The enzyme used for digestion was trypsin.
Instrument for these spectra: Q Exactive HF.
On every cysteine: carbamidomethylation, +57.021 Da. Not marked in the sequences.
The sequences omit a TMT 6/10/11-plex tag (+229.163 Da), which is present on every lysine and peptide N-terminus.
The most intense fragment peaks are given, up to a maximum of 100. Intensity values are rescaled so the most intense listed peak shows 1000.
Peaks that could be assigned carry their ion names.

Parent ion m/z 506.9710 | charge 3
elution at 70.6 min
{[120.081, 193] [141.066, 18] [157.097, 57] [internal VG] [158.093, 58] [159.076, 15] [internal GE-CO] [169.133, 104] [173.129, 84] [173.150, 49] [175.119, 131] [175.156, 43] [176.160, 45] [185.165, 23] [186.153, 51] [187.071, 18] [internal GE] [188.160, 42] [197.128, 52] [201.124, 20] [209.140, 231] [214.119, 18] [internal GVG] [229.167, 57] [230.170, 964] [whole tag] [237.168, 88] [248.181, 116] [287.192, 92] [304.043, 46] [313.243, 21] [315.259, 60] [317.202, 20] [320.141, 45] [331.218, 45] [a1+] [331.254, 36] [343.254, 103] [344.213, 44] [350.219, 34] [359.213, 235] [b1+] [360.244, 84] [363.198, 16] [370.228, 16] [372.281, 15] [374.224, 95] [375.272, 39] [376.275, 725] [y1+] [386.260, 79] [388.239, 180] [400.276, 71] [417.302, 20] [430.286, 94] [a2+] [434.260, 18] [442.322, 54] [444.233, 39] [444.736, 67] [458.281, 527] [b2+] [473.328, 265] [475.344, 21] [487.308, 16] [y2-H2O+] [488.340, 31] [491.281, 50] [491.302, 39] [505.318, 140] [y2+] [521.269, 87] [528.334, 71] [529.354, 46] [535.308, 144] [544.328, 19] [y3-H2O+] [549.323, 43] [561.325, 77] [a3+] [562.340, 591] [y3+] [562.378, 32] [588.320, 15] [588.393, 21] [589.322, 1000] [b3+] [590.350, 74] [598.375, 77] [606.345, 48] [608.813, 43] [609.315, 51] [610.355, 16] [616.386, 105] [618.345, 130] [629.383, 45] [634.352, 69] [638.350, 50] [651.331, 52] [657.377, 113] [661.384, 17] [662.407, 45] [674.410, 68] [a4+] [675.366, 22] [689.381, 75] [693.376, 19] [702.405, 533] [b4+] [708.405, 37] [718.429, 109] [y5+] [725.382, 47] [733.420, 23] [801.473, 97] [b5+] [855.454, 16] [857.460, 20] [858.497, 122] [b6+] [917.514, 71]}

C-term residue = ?
Lysine [K].

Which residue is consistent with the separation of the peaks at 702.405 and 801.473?
The gap equals 99.068 and corresponds to valine (V), which has a residue mass of 99.068.

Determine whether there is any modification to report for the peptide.
None.

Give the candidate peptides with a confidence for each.
EVMIVGVGEK
Probability: 0.99
Lower-ranked matches: none found

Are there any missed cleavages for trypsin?
Zero missed sites.

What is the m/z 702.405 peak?
The signal at m/z 702.405 corresponds to b4+, namely the first 4 residues (EVMI), charge 1+.

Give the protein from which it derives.
ATP synthase F(1) complex subunit gamma, mitochondrial (Atp5f1c, Q91VR2), residues 127 to 136.

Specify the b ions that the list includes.
b1, b2, b3, b4, b5 and b6.